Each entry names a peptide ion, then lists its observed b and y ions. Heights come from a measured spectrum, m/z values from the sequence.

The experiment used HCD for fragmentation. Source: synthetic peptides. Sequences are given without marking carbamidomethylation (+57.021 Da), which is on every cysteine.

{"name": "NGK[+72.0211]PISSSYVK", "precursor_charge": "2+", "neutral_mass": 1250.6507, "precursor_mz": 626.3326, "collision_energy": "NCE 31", "mzs": [1137.615,1105.552,1080.594,880.477,783.425,756.389,670.341,583.309,569.311,553.280,540.800,496.277,469.241,440.742,422.214,409.245,392.216,378.698,372.188,246.181,172.072,147.113], "intensities": [1,1,1,100,3,1,11,4,1,1,3,5,1,5,1,5,1,1,75,3,11,8], "assignment": ["y10","b10","y9","y8","y7","b7","y6","y5","y10++","b10++","y9++","y4","b4","y8++","b8++","y3","y7++","b7++","b3","y2","b2","y1"]}

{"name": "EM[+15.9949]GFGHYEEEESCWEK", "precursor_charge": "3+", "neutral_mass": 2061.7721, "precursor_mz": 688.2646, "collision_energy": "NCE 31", "mzs": [1225.447,1096.404,893.854,791.809,675.255,613.227,548.716,484.184,462.235,334.107,311.636,277.085,276.155,147.113], "intensities": [12,20,16,25,3,6,9,2,52,2,2,16,25,100], "assignment": ["b10","b9","y14++","y12++","b6","b10++","y8++","b8++","y3","b3","y4++","b2","y2","y1"]}

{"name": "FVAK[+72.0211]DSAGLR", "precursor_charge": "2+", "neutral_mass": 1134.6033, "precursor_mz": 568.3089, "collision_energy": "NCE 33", "mzs": [988.542,889.474,818.437,618.321,503.294,445.241,416.262,409.722,345.224,318.181,247.144,175.119], "intensities": [5,100,25,40,24,4,8,6,5,4,22,25], "assignment": ["y9","y8","y7","y6","y5","y8++","y4","y7++","y3","b3","b2","y1"]}

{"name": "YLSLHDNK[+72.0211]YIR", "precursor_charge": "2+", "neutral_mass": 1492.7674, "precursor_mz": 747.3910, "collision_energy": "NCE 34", "mzs": [1330.711,1319.663,1217.627,1206.579,1130.595,1043.516,1017.511,880.452,843.400,765.425,729.357,665.859,651.382,614.330,609.317,565.801,509.259,477.271,451.266,365.182,364.187,288.203,277.155,175.119], "intensities": [4,2,75,7,20,8,100,92,7,49,3,18,7,3,39,18,89,2,10,3,29,7,36,45], "assignment": ["y10","b10","y9","b9","y8","b8","y7","y6","b7","y5","b6","y10++","y4","b5","y9++","y8++","y7++","b4","y3","b6++","b3","y2","b2","y1"]}

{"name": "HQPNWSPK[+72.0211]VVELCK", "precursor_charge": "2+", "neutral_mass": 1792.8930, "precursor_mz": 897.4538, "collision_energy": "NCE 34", "mzs": [1146.569,1047.501,663.300,266.125,147.113], "intensities": [7,7,6,100,21], "assignment": ["b9","b8","b5","b2","y1"]}

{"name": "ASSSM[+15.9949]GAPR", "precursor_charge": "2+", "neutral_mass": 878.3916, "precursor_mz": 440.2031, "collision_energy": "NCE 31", "mzs": [808.362,721.330,634.298,547.266,537.197,404.685,400.230,361.169,343.209,333.140,317.652,274.136,272.172,175.119,159.076], "intensities": [36,67,100,44,5,10,98,20,32,1,53,25,47,34,47], "assignment": ["y8","y7","y6","y5","b6","y8++","y4","y7++","y3","b4","y6++","y5++","y2","y1","b2"]}